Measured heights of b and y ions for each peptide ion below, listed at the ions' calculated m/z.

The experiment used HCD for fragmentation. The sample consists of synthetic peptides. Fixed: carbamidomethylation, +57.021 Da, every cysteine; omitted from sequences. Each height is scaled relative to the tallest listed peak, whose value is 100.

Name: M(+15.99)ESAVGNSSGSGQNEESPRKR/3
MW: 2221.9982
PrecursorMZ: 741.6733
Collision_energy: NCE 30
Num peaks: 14
175.119 4 y1
277.085 20 b2
322.204 3 y5++
364.117 10 b3
435.154 12 b4
534.223 7 b5
716.350 8 y13++
759.866 11 y14++
816.888 8 y15++
845.399 100 y16++
894.933 33 y17++
930.451 23 y18++
973.967 46 y19++
1038.489 5 y20++

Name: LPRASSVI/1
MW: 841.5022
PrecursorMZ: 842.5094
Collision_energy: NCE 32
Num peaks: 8
211.144 3 b2
367.245 18 b3
438.282 4 b4
525.314 4 b5
612.346 5 b6
632.373 22 y6
711.415 18 b7
729.425 100 y7

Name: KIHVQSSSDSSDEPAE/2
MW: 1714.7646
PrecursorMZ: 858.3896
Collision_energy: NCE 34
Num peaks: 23
148.060 6 y1
219.098 26 y2
242.186 2 b2
316.150 100 y3
379.245 9 b3
445.193 1 y4
478.314 12 b4
491.751 5 b9++
535.267 3 b10++
578.783 1 b11++
606.372 8 b5
636.297 10 b12++
693.404 4 b6
700.818 5 b13++
749.344 3 b14++
780.436 4 b7
784.863 2 b15++
867.468 2 b8
982.495 8 b9
1069.527 3 b10
1156.559 3 b11
1271.586 8 b12
1400.629 13 b13

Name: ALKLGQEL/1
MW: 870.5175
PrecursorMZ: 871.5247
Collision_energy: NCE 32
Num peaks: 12
132.102 6 y1
185.128 12 b2
261.145 5 y2
313.223 24 b3
389.203 6 y3
426.307 100 b4
483.329 30 b5
559.309 10 y5
611.388 22 b6
687.404 53 y6
740.430 22 b7
800.488 5 y7

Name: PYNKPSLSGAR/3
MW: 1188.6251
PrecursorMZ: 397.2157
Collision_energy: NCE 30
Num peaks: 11
175.119 28 y1
261.123 9 b2
303.178 12 y3
344.193 12 y7++
375.166 10 b3
390.210 50 y4
408.240 11 y8++
503.294 10 y5
546.793 18 y10++
590.326 23 y6
687.378 100 y7

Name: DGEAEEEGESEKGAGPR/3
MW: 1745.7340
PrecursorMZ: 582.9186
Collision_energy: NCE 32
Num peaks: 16
173.056 22 b2
175.119 7 y1
272.172 40 y2
302.098 38 b3
329.193 8 y3
373.135 7 b4
457.252 22 y5
494.246 29 y10++
558.768 32 y11++
585.347 14 y6
623.289 47 y12++
687.810 72 y13++
723.329 100 y14++
787.850 14 y15++
801.421 16 y8
987.485 17 y10

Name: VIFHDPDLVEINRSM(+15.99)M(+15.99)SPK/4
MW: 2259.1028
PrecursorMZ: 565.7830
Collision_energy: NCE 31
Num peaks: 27
147.113 4 y1
213.160 12 b2
244.166 13 y2
306.661 2 b5++
331.198 3 y3
412.701 7 b7++
434.704 1 y7++
469.243 2 b8++
491.726 10 y8++
497.287 5 b4
548.268 30 y9++
550.273 3 y14+++
612.789 100 y10++
634.301 17 y16+++
662.323 56 y11++
683.324 25 y17+++
718.865 11 y12++
721.019 6 y18+++
776.379 3 y13++
818.428 3 b14++
824.394 40 b7
824.905 25 y14++
882.419 16 y15++
937.478 34 b8
950.948 3 y16++
1036.546 2 b9
1224.571 1 y10

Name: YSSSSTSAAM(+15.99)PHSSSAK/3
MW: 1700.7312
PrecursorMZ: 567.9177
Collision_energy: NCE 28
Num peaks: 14
147.113 10 y1
251.103 46 b2
466.219 7 y9++
479.246 12 y5
501.737 10 y10++
545.253 33 y11++
595.777 32 y12++
639.293 48 y13++
682.809 24 y14++
713.358 40 y7
726.325 100 y15++
769.841 45 y16++
860.393 14 y8
931.430 13 y9

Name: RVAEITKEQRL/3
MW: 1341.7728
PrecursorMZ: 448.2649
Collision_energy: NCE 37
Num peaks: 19
132.102 2 y1
228.632 1 b4++
256.177 3 b2
288.203 3 y2
327.214 15 b3
335.698 1 b6++
337.203 5 y5++
387.727 4 y6++
416.262 25 y3
456.257 100 b4
464.267 2 b8++
528.296 3 b9++
545.304 48 y4
569.341 22 b5
670.388 8 b6
673.399 29 y5
774.447 21 y6
887.531 1 y7
1087.611 2 y9

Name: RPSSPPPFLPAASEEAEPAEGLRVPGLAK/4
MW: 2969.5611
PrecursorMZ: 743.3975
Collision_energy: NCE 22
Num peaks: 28
127.584 1 b2++
147.113 1 y1
311.669 3 b6++
360.195 6 b7++
433.730 9 b8++
490.272 37 b9++
538.798 4 b10++
574.317 9 b11++
604.362 10 y12++
609.835 9 b12++
622.331 3 b6
653.351 6 b13++
664.685 100 y20+++
668.883 7 y13++
702.379 13 y21+++
704.401 10 y14++
717.872 4 b14++
768.923 14 y15++
782.394 6 b15++
817.912 3 b16++
833.444 11 y16++
866.452 19 b8
876.960 21 y17++
877.466 24 y26+++
912.479 13 y18++
947.997 6 y19++
979.536 37 b9
996.523 39 y20++

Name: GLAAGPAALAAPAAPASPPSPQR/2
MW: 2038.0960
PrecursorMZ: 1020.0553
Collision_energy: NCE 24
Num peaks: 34
175.119 1 y1
242.150 1 b3
313.187 1 b4
370.208 2 b5
400.230 2 y3
467.261 1 b6
538.298 4 b7
609.336 13 b8
681.368 16 y6
722.420 17 b9
751.410 5 y16++
768.400 3 y7
793.457 18 b10
835.455 9 y18++
863.965 5 y19++
864.494 39 b11
899.484 3 y20++
935.003 2 y21++
936.490 24 y9
961.547 1 b12
1007.527 5 y10
1032.584 2 b13
1078.564 2 y11
1103.621 10 b14
1175.617 100 y12
1246.654 32 y13
1271.711 2 b16
1317.691 34 y14
1358.743 5 b17
1430.775 17 y15
1501.812 6 y16
1572.849 1 y17
1669.902 3 y18
1726.923 2 y19

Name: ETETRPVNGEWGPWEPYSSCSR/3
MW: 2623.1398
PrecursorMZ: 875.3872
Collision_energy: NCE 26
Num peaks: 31
175.119 2 y1
231.098 4 b2
380.158 2 y6++
422.182 2 y3
428.685 13 y7++
509.214 4 y4
596.246 8 y5
617.289 6 b5
634.772 25 y10++
650.302 1 b11++
663.283 5 y11++
678.813 9 b12++
727.339 4 b13++
756.322 4 y12++
759.309 5 y6
813.410 4 b7
820.379 7 b14++
856.362 100 y7
884.900 10 b15++
927.453 3 b8
984.474 1 b9
985.404 17 y8
1113.517 19 b10
1171.484 5 y9
1268.536 13 y10
1299.596 13 b11
1325.558 9 y11
1356.618 24 b12
1511.637 2 y12
1639.750 2 b14
1768.792 4 b15

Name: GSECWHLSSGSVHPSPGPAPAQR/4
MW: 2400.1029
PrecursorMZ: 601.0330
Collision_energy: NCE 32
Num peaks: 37
145.061 15 b2
175.119 8 y1
236.137 30 y4++
274.103 1 b3
303.178 5 y2
320.182 10 y6++
374.215 14 y3
397.219 25 y8++
440.735 4 y9++
471.267 100 y4
489.262 14 y10++
542.305 12 y5
557.791 4 y11++
594.640 10 y18+++
639.357 9 y6
650.841 2 y13++
656.666 7 y19+++
679.352 5 y14++
696.379 9 y7
710.010 14 y20+++
712.804 6 b13++
722.868 7 y15++
753.024 18 y21+++
766.384 25 y16++
793.432 35 y8
804.847 5 b15++
822.926 14 y17++
853.373 12 b16++
870.356 3 b7
880.464 7 y9
881.884 49 b17++
891.456 8 y18++
965.929 4 b19++
977.516 32 y10
1014.455 3 b20++
1287.542 2 b12
1424.601 4 b13

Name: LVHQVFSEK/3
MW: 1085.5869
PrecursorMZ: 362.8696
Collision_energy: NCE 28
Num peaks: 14
147.113 49 y1
239.642 6 b4++
255.632 4 y4++
276.155 16 y2
350.219 25 b3
363.187 87 y3
437.725 100 y7++
478.277 34 b4
487.259 38 y8++
510.256 60 y4
577.346 19 b5
609.324 23 y5
737.383 51 y6
874.442 7 y7